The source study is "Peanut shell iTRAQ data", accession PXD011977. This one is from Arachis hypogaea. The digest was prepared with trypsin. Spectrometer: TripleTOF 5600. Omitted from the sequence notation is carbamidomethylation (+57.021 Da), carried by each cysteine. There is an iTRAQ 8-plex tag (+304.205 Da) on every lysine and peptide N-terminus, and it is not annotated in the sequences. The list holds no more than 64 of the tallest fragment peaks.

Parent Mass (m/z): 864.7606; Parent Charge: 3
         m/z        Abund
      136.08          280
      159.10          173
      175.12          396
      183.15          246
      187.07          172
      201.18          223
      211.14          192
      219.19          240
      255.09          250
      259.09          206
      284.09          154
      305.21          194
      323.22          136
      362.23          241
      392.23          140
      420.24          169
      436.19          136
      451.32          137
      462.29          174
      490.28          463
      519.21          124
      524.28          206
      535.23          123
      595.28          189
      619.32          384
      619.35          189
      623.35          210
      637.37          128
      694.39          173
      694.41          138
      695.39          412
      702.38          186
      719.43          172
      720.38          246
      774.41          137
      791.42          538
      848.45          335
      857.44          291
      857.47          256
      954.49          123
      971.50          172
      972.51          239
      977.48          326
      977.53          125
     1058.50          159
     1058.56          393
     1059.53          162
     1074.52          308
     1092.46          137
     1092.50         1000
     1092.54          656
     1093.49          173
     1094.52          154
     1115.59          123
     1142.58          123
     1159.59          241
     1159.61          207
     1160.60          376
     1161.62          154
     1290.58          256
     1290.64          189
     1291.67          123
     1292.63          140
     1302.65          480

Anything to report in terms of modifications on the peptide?
No, none.

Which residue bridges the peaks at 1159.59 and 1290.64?
With a residue mass of 131.04, methionine (M) matches the gap of 131.05.

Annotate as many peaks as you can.
immonium Y (136.08), y1 (175.12), b1 (362.23), b2 (490.28), y4 (524.28), y5 (623.35), y6 (694.39), b4-H2O (702.38), b4 (720.38), b5 (791.42), b6 (848.45), y7 (857.44), y8-NH3 (954.49), y8 (971.50), b7 (977.48), b8 (1092.50), y10 (1159.59), y11 (1290.64), b10 (1302.65)

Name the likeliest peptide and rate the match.
GQETAGEDPLMTSNYAVSYVR
How sure: 99%